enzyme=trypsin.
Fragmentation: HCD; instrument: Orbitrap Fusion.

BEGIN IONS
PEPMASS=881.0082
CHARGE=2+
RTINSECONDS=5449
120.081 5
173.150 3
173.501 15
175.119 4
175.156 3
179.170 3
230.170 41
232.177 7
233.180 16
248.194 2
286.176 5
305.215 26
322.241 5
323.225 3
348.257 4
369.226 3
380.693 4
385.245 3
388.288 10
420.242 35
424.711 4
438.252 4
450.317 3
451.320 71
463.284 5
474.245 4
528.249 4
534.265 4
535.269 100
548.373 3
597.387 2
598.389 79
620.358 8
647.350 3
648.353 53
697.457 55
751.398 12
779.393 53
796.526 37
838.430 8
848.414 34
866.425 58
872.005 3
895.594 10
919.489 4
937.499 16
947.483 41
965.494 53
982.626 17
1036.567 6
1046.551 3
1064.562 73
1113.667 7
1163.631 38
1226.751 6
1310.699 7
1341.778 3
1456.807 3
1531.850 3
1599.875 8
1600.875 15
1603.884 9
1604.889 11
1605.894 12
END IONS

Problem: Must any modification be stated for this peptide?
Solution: Yes, it carries a TMTpro tag on the N-terminus and a TMTpro tag on K10.

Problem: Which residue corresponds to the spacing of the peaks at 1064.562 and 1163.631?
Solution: It works out to 99.069, which fits valine (V) (residue mass 99.068).

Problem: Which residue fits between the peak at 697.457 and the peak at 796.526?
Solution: Measured gap 99.069 versus residue mass 99.068: a match to valine (V).

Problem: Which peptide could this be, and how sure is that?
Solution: [TMTpro]-DDLMSVVVFK[TMTpro]
Assignment confidence: firm, 99%

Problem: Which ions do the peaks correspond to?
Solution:
b2: 535.27
y2: 598.39
b7: 1064.56
y1: 451.32
b5: 866.43
y3: 697.46
b6: 965.49
b4: 779.39
b3: 648.35
b6-H2O: 947.48
b8: 1163.63
y4: 796.53
b1: 420.24
b5-H2O: 848.41
cleaved tag: 305.22
y6: 982.63
a6: 937.50
a4: 751.40
y5: 895.59
a5: 838.43
a3: 620.36
y7: 1113.67
b9: 1310.70
y8: 1226.75
a7: 1036.57
immonium F: 120.08
internal SVV: 286.18
b7-H2O: 1046.55
y9: 1341.78
internal SVVV: 385.25
precursor-H2O(2+): 872.01